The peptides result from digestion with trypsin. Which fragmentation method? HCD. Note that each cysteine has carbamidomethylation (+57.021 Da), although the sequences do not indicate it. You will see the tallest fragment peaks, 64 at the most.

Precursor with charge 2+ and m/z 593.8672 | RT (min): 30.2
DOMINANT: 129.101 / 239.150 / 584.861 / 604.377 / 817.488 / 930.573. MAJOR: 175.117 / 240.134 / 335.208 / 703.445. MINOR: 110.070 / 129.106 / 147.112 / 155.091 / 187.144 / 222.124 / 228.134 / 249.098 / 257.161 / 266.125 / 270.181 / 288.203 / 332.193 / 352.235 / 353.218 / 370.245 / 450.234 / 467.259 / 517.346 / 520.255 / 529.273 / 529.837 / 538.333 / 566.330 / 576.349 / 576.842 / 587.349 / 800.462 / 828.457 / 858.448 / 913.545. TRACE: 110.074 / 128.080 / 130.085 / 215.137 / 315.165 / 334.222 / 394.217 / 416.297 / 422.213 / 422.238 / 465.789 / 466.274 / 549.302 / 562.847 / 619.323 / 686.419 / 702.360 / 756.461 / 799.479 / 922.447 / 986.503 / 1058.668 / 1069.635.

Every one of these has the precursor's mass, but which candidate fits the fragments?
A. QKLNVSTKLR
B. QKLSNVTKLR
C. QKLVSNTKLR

A, namely QKLNVSTKLR. The b and y ion matches total 13 for A, 11 for B and 11 for C.

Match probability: 0.99
Ions assigned:
y8	930.573
y7	817.488
y5	604.377
b2-18	239.150
parent-18^2+	584.861
b2-17	240.134
y6	703.445
y1	175.117
b3-17	353.218
y4	517.346
y9^2+	529.837
b3	370.245
b4-17	467.259
y8-17	913.545
y2	288.203
b3-18	352.235
y7-17	800.462
b2	257.161
LN internal	228.134
b5-17	566.330
y5-17	587.349
y3	416.297
y8^2+	465.789
y7-18	799.479
y9	1058.668
b4-18	466.274
y6-17	686.419